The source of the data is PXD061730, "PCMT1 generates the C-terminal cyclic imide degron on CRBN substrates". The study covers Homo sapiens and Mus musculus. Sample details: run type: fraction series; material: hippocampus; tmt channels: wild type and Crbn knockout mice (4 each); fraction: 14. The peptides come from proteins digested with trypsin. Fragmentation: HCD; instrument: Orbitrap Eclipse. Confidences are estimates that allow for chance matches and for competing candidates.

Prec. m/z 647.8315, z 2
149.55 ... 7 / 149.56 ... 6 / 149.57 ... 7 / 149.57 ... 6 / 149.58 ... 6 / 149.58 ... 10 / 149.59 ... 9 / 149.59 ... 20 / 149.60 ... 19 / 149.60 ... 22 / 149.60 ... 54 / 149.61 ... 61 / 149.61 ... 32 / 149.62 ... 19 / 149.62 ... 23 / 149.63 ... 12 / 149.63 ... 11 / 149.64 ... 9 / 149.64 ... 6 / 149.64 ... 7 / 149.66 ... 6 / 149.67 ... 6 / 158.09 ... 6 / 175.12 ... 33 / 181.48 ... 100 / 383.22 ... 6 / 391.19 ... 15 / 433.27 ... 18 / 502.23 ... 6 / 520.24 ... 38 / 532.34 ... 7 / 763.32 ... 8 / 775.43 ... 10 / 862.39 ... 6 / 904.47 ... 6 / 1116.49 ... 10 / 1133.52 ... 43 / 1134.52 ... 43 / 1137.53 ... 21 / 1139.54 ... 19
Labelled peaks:
175.12 → y(1)+
391.19 → y(3)+
520.24 → y(4)+
763.32 → y(6)+
862.39 → y(7)+
433.27 → b(1)+
532.34 → b(2)+
775.43 → b(4)+
904.47 → b(5)+
158.09 → y(1)-NH3+
502.23 → y(4)-H2O+
Peptide: [TMTpro]-QVQDESQ[Deamidated]R, 98%
PTMs: a TMTpro tag on the N-terminus and deamidation on Q7
Error: -0.1 ppm
Bonds covered: 5 of 7
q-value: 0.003
Measured neutral mass: 1293.648 Da